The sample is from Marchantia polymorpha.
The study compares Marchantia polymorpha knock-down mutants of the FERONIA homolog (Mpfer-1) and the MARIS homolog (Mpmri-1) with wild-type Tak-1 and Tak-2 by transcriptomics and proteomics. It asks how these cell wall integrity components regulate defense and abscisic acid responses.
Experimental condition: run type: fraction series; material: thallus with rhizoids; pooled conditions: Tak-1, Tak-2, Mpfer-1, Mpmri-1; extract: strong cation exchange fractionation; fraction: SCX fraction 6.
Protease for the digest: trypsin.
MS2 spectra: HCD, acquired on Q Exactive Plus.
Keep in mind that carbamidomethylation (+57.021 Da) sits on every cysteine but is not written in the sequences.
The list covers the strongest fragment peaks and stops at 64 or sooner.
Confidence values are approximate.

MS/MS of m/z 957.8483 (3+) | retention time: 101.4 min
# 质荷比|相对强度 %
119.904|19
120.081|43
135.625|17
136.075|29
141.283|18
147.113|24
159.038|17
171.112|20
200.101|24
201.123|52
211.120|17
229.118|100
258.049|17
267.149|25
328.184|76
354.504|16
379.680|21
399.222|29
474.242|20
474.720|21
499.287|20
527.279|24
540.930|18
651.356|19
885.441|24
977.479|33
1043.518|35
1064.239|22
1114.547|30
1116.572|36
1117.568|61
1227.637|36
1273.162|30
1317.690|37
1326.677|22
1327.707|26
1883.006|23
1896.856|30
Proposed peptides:
1. DIVAQITYATLAGDIVLASAYAHELPR (0.90)
Theoretical neutral mass: 2870.5178 Da
Error: +1.8 ppm
Matched intensity: 50%
Bond coverage: 11 of 26
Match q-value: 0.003
Fragment matches:
immonium Y 136.075
int(VA) 171.112
int(AQ) 200.101
a2 201.123
b2 229.118
b3 328.184
b4 399.222
b5 527.279
y5 651.356
y7 885.441
y9 1043.518
y10 1114.547
y21²⁺ 1116.572
y11 1227.637
b13 1317.690